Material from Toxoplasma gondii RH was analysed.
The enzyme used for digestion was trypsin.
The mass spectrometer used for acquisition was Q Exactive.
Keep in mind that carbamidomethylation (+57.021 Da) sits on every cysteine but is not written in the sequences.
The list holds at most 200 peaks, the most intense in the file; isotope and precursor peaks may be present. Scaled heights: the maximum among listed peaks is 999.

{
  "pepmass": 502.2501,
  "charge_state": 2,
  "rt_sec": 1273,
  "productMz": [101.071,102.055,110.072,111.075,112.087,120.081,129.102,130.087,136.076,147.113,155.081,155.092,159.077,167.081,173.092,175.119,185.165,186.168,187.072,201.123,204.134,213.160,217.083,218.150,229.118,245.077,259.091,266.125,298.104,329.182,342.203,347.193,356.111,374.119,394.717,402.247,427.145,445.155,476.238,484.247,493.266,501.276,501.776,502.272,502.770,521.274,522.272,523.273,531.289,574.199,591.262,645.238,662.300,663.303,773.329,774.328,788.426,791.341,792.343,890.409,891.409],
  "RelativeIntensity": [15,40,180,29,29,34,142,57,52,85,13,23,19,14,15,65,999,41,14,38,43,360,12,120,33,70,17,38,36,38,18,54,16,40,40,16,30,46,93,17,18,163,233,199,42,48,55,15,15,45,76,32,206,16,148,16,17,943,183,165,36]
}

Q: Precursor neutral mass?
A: 1002.486 Da, the result of (m/z minus 1.00728) times 2.

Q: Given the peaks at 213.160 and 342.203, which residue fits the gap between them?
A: Delta = 129.043; match: glutamate (E) (residue mass 129.043).

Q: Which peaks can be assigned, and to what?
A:
y1	147.113
y2	218.150
y3	347.193
y4	476.238
y5	591.262
y6	662.300
y7	791.341
y8	890.409
b2	213.160
b3	342.203
y1-H2O	129.102
y1-NH3	130.087
y2-NH3	201.123
y3-H2O	329.182
y7-H2O	773.329
a2	185.165
int AD-CO	159.077
int AD	187.072
int DE-CO	217.083
int VE	229.118
int DE	245.077
int EE	259.091
int DEE-H2O	356.111
int DEE	374.119
int EADE	445.155
Imm-E	102.055
a2 M+1	186.168
y6 M+1	663.303
y7-H2O M+1	774.328
y7 M+1	792.343
y8 M+1	891.409

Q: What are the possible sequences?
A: LVEADEEAK - 99%

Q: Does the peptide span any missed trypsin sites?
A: No.

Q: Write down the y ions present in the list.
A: y1, y2, y3, y4, y5, y6, y7 and y8.